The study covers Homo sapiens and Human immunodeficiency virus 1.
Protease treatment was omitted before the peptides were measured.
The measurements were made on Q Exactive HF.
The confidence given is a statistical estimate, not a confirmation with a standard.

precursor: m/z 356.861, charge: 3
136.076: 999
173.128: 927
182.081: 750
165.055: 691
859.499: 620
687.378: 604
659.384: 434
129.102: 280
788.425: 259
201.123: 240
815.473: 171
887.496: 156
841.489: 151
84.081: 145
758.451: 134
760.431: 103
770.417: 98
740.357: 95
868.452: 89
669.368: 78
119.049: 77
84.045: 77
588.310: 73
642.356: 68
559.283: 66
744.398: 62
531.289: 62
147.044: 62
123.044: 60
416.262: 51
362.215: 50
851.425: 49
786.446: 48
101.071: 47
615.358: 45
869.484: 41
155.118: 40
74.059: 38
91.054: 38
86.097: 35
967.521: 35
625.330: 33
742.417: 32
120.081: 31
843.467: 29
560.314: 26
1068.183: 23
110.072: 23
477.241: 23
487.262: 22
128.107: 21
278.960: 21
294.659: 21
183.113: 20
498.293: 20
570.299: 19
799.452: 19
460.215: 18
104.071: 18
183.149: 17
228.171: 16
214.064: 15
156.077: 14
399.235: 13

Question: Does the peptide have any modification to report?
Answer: No reportable modification.

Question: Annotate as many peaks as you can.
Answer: 182.081 y1 +Y, 625.330 y5, 740.357 y6 +D, 868.452 y7 +K, 967.521 y8 +V, 201.123 b2 +TV, 687.378 b6, 788.425 b7 +T, 887.496 b8 +V, 851.425 y7-NH3, 183.113 b2-H2O, 669.368 b6-H2O, 770.417 b7-H2O, 869.484 b8-H2O, 74.059 a1, 173.128 a2, 659.384 a6, 760.431 a7, 859.499 a8, 228.171 internal-VK, 460.215 internal-DSRT, 487.262 internal-KDSR, 84.081 Imm-K-NH3, 136.076 Imm-Y

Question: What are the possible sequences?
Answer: TVKDSRTVY
Confidence: 0.99